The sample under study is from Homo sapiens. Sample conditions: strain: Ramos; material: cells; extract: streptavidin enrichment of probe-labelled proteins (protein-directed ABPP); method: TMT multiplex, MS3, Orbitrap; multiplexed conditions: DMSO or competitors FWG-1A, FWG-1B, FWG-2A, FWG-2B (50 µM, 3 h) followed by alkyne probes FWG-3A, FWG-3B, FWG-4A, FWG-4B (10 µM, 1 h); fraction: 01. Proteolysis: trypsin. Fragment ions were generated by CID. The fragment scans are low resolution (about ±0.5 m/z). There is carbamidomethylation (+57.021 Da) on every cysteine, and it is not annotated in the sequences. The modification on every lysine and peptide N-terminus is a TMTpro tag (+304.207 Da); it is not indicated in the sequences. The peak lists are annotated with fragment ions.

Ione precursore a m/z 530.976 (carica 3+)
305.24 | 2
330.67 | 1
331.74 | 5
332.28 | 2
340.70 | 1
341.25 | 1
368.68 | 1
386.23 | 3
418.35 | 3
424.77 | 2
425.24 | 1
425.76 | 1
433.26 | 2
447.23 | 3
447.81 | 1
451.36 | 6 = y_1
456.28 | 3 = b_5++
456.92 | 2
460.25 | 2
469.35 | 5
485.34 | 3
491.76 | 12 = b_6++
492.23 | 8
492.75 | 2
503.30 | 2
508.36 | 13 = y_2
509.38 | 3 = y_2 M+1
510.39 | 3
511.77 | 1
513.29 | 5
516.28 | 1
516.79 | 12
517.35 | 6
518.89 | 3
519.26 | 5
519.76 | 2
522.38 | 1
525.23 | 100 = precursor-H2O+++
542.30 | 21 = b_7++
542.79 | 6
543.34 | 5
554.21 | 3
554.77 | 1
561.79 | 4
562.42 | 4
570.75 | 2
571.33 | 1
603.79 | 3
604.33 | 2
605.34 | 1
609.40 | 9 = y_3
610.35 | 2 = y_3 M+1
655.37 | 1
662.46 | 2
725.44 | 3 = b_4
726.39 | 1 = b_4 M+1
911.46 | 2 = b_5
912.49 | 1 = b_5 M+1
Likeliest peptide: YLGSWATGK
Certainty: 99%
Source protein: ADP-ribosylation factor-binding protein GGA2 (GGA2, Q9UJY4)
Protein positions: 118-126
Measured neutral mass: 1589.906 Da